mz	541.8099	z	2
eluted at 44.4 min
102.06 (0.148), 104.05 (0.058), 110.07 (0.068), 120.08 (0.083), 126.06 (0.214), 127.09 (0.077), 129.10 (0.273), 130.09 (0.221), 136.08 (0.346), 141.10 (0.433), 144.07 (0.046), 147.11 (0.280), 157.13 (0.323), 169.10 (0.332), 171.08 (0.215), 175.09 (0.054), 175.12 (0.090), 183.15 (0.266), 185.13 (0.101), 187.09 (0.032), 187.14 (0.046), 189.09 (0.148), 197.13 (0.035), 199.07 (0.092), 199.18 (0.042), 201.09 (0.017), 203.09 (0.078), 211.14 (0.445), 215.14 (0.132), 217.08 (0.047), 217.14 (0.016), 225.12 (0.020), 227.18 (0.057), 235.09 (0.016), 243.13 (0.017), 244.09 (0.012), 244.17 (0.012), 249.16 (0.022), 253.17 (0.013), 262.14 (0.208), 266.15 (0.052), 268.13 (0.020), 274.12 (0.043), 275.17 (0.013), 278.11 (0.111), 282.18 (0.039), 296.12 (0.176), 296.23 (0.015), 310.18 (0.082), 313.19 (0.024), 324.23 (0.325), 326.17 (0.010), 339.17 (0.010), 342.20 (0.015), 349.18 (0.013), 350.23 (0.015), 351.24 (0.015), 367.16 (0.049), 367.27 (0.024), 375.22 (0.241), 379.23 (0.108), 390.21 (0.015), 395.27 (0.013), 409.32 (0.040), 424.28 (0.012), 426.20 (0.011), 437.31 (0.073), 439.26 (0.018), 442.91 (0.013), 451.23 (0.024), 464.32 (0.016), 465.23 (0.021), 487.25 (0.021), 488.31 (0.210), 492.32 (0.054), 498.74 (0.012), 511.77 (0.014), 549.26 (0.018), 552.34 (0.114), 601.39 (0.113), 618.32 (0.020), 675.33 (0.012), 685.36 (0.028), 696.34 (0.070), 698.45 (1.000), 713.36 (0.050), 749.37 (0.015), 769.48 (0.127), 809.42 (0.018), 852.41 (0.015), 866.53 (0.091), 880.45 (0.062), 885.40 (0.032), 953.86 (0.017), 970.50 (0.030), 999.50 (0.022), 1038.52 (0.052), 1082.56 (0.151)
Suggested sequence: ESPAPLILDK
How sure: 99%
Runners-up: n/a
Chemical formula: C49H83N11O16
Calculated mass: 1081.6019 Da
Mass error: +3.1 ppm
Matched intensity: 46%
Fragment ions: 102.06 is a1, 129.10 is y1-H2O, 130.09 is y1-NH3, 147.11 is y1, 189.09 is a2, 199.07 is b2-H2O, 217.08 is b2, 262.14 is y2, 266.15 is int PAP, 282.18 is int APL, 296.12 is b3-H2O, 324.23 is int PLI, 342.20 is int ILD, 367.16 is b4-H2O, 375.22 is y3, 379.23 is int PAPL, 395.27 is int APLI, 437.31 is int PLIL, 488.31 is y4, 492.32 is int PAPLI, 552.34 is int PLILD, 601.39 is y5, 698.45 is y6, 769.48 is y7, 866.53 is y8
Further peaks fit a co-eluting peptide: AMALFAESSR, 2+, precursor 541.77. Ions: 175.12 is y1, 203.09 is b2, 274.12 is b3, 349.18 is y3, 549.26 is y5, 696.34 is y6, 809.42 is y7

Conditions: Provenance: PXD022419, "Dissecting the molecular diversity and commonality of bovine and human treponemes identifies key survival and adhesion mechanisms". The sample: material: cell pellet. Protein cleavage by trypsin. Instrument | Q Exactive.